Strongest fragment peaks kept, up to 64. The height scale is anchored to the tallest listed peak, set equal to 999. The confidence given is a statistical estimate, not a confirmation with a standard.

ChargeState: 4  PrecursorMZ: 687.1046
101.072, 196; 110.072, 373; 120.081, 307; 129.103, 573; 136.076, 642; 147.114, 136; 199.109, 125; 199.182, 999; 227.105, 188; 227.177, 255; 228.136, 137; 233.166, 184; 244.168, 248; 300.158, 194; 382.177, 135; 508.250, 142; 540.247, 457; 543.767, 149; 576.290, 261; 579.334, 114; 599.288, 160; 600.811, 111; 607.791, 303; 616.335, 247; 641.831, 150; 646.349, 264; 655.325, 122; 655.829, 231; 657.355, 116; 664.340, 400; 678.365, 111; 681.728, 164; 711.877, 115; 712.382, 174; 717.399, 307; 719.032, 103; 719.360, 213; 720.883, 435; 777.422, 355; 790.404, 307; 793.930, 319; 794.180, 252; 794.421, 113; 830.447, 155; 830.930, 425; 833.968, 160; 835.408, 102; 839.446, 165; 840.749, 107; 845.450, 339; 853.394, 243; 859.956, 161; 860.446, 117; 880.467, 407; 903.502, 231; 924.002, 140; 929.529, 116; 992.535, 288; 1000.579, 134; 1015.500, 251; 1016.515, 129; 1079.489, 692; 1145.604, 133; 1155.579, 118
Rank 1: LIQGGETKEYLAHLIPEGGYNAM[+15.9949]PK (confidence 90%)
PTMs: oxidation on M23 | Chemical formula: C123H193N31O38S | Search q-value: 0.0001 | Protein match: Protein FixC (DEACI_2543, A0A8S0VXG4) | Order taken from the database: Q3-H13, P16-E17, G18-Y20, N21-M23
Assignments:
Q immonium: 101.072
H immonium: 110.072
y1-H2O: 129.103
Y immonium: 136.076
y1: 147.114
a2: 199.182
b2: 227.177
y2: 244.168
y10-CH4SO++: 508.250
y10++: 540.247
y5: 576.290
b13-H2O++: 711.877
b13-H2O++ iso1: 712.382
b13++: 720.883
b14++: 777.422
b15++: 833.968
y8: 853.394
y10: 1079.489

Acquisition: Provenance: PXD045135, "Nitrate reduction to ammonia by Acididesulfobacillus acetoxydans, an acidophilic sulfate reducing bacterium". The sample was taken from Acididesulfobacillus acetoxydans. Experimental condition: strain: DSM 29876; material: cells; medium: anoxic basal medium with glycerol and yeast extract; time: mid-exponential phase; treatment: sulfate as electron acceptor (20 mM sulfate). Proteolysis: trypsin. MS instrument: Orbitrap Exploris 480 | fragmentation: HCD.